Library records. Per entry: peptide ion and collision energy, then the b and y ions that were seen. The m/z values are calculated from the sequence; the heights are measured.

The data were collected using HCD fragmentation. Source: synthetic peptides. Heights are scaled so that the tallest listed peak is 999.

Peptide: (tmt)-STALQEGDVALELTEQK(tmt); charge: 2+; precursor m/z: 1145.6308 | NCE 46
317.20, 559 b1;
376.28, 250 y1;
418.25, 869 b2;
489.29, 999 b3;
504.33, 140 y2;
602.37, 500 b4;
633.38, 70 y3;
730.43, 260 b5;
734.42, 60 y4;
847.51, 30 y5;
859.47, 90 b6;
916.49, 40 b7;
976.55, 20 y6;
1031.52, 380 b8;
1130.59, 50 b9;
1201.63, 40 b10

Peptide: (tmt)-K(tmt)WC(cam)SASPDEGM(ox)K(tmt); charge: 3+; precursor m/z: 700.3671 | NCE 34
294.22, 100 b1 2+;
376.28, 210 y1;
387.26, 90 b2 2+;
461.23, 230 y6 2+;
467.27, 240 b3 2+;
504.75, 40 y7 2+;
510.79, 350 b4 2+;
523.31, 30 y2;
546.31, 599 b5 2+;
580.33, 120 y3;
587.43, 100 b1;
589.82, 999 b6 2+;
638.35, 20 b7 2+;
695.86, 679 b8 2+;
709.38, 120 y4;
760.38, 260 b9 2+;
773.51, 30 b2;
788.90, 90 b10 2+;
824.40, 50 y5;
862.41, 30 b11 2+;
921.45, 140 y6;
933.54, 30 b3;
1008.49, 30 y7;
1020.57, 40 b4;
1079.52, 10 y8;
1091.61, 60 b5;
1178.64, 110 b6;
1390.72, 20 b8

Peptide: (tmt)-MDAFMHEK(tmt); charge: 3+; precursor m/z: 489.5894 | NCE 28
321.69, 849 y3 2+;
376.28, 460 y1;
387.21, 170 y4 2+;
476.24, 270 b2;
481.72, 260 b6 2+;
496.27, 290 y6 2+;
505.32, 999 y2;
546.25, 180 b7 2+;
547.27, 290 b3;
642.38, 500 y3;
694.34, 599 b4;
773.42, 50 y4;
825.38, 689 b5

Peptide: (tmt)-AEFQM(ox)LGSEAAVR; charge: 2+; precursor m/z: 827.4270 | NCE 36
175.12, 979 y1;
274.19, 80 y2;
301.21, 599 b1;
345.22, 90 y3;
416.26, 689 y4;
430.25, 999 b2;
545.30, 130 y5;
577.32, 420 b3;
632.34, 70 y6;
689.36, 310 y7;
705.38, 569 b4;
802.44, 260 y8;
852.41, 120 b5;
949.48, 20 y9;
965.50, 30 b6;
1022.52, 30 b7;
1077.54, 10 y10;
1224.60, 20 y11;
1238.59, 20 b9;
1309.63, 20 b10;
1380.67, 10 b11

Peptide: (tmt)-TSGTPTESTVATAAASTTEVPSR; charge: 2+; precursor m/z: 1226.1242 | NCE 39
175.12, 230 y1;
331.22, 420 b1;
359.20, 500 y3;
418.25, 360 b2;
458.27, 609 y4;
475.27, 509 b3;
576.32, 999 b4;
587.31, 160 y5;
688.36, 70 y6;
774.42, 120 b6;
789.41, 80 y7;
876.44, 140 y8;
903.46, 260 b7;
947.48, 100 y9;
990.49, 160 b8;
1018.52, 190 y10;
1089.55, 190 y11;
1091.54, 170 b9;
1190.60, 350 y12;
1261.64, 440 y13;
1360.71, 120 y14;
1461.75, 100 y15;
1504.77, 70 b14;
1548.79, 260 y16;
1677.83, 60 y17;
1875.93, 150 y19

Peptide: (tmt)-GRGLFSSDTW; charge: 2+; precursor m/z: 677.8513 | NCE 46
205.10, 999 y1;
287.19, 158 b1;
306.14, 263 y2;
380.74, 158 b5 2+;
424.25, 158 b6 2+;
443.29, 237 b2;
467.77, 158 b7 2+;
500.31, 158 b3;
525.28, 894 b8 2+;
613.40, 158 b4;
760.47, 79 b5;
847.50, 79 b6;
934.53, 131 b7;
1049.56, 421 b8

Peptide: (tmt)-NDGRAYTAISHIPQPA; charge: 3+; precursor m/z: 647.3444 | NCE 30
187.11, 450 y2;
412.22, 210 y4;
459.24, 70 b2;
525.30, 20 y5;
596.32, 50 b9 2+;
639.84, 240 b10 2+;
708.37, 999 b11 2+;
741.40, 10 y14 2+;
743.40, 30 b5;
764.91, 529 b12 2+;
813.43, 20 b13 2+;
877.46, 100 b14 2+;
1191.63, 10 b9;
1278.66, 40 b10

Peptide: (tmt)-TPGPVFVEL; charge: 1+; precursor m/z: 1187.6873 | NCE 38
261.14, 20 y2;
331.22, 999 b1;
428.27, 10 b2;
485.29, 300 b3;
582.34, 40 b4;
681.41, 210 b5;
703.40, 20 y6;
828.48, 180 b6;
857.48, 70 y8;
927.55, 40 b7;
1056.59, 20 b8